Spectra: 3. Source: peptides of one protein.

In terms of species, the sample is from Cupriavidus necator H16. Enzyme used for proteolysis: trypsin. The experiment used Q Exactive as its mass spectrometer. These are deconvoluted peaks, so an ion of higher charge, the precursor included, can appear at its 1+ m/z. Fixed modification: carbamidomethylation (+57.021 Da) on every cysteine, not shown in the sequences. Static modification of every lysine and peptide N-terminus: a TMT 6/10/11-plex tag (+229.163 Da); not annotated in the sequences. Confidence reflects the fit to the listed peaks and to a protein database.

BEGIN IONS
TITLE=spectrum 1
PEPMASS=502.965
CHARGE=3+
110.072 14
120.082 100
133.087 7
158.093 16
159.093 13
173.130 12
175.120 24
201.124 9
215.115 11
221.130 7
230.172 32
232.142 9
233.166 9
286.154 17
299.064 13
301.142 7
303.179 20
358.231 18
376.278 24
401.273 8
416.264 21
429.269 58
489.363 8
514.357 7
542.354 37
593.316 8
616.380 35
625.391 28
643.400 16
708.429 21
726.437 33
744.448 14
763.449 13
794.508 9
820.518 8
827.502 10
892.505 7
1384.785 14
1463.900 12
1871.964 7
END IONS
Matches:
#1 GAALTTFISLAGR, 99%
Fragment annotation:
120.082 → imm(F)
429.269 → b3
542.354 → b4
616.380 → y6
726.437 → b6-H2O
230.172 → whole tag
625.391 → b5-H2O
175.120 → y1
416.264 → y4
303.179 → y3
358.231 → b2
286.154 → y3-NH3
643.400 → b5
158.093 → y1-NH3
744.448 → b6
763.449 → y7
173.130 → int IS-CO
215.115 → y2-NH3
201.124 → int IS
232.142 → y2
401.273 → a3
514.357 → a4

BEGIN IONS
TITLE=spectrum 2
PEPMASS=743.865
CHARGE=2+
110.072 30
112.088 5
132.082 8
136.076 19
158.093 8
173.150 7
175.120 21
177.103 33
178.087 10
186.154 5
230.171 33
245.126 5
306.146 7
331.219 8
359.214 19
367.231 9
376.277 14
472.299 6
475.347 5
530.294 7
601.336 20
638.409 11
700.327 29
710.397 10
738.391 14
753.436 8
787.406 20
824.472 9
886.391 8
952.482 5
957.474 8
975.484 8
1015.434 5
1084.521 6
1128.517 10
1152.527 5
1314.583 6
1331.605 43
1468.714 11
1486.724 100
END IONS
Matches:
#1 ELEADTSYSSR, 99%
Fragment annotation:
1486.724 → prec
230.171 → whole tag
700.327 → y6
175.120 → y1
787.406 → b5
601.336 → b3
136.076 → imm(Y)
359.214 → b1
1128.517 → y10
331.219 → a1
957.474 → b7-H2O
158.093 → y1-NH3
975.484 → b7
886.391 → y8
472.299 → b2
112.088 → imm(R-NH3)
1015.434 → y9
245.126 → y2-NH3

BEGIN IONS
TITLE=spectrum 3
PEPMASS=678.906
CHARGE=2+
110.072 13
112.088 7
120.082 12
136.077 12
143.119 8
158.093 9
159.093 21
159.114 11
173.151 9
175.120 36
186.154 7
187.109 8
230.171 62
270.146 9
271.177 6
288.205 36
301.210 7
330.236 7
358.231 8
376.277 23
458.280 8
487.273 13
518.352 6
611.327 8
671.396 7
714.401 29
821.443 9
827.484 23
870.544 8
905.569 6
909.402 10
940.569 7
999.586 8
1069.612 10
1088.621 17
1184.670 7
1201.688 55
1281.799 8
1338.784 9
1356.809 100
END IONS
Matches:
#1 QEINLIELR, 99%
Fragment annotation:
1356.809 → prec
230.171 → whole tag
288.205 → y2
175.120 → y1
714.401 → b4
827.484 → b5
487.273 → b2
1069.612 → b7
158.093 → y1-NH3
870.544 → y7
358.231 → b1
999.586 → y8
940.569 → b6
112.088 → imm(R-NH3)
330.236 → a1
271.177 → y2-NH3

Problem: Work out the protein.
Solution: Ribonuclease E (cafA2, Q0K8K8).

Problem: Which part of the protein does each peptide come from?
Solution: GAALTTFISLAGR (112-124), QEINLIELR (455-463), ELEADTSYSSR (509-519).

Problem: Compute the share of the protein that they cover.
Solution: They cover 33 of 1024 residues (3%).